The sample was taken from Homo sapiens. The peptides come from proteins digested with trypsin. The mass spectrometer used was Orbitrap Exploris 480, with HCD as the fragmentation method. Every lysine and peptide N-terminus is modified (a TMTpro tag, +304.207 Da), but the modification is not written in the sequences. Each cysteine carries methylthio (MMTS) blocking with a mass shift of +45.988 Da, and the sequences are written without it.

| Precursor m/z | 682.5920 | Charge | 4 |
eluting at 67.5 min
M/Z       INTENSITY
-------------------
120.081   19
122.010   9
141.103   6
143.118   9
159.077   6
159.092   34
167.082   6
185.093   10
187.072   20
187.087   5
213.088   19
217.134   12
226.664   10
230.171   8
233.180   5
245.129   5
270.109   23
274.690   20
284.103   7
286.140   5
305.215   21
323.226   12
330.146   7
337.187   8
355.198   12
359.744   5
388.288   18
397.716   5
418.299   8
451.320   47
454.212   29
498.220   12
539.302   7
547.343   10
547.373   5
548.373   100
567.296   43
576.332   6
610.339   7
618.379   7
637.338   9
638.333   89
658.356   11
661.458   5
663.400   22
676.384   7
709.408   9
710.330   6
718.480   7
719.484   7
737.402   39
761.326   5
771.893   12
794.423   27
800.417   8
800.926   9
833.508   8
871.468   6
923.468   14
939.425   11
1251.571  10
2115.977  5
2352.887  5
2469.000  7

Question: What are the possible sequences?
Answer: CIAVGESDGSIWNPDGIDPK (confident)

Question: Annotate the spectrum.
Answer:
y1 +K: 451.320
y2 +P: 548.373
y2 2+: 274.690
y3 +D: 663.400
y5 +GI: 833.508
b1 +C: 454.212
b2 +I: 567.296
b3 +A: 638.333
b4 +V: 737.402
b5 +G: 794.423
b6 +E: 923.468
b10-H2O: 1251.571
a2: 539.302
a3: 610.339
a4: 709.408
GE-CO internal: 159.077
PD-CO internal: 185.093
GE internal: 187.072
PD internal: 213.088
PDG internal: 270.109
VGE internal: 286.140
PDGID internal: 498.220
immonium W: 159.092
cleaved tag: 305.215

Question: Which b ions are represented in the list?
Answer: b1, b2, b3, b4, b5 and b6.

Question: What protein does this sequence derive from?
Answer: Glutamate dehydrogenase 2, mitochondrial (GLUD2, P49448), residues 327 to 346; it is shared, with other genes numbering 1.

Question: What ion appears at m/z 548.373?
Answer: The annotation at m/z 548.373 is y2, which stands for the last 2 residues (PK), charge 1+.

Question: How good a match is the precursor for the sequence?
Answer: The deviation from the calculated m/z of 682.5958 is -5.6 ppm.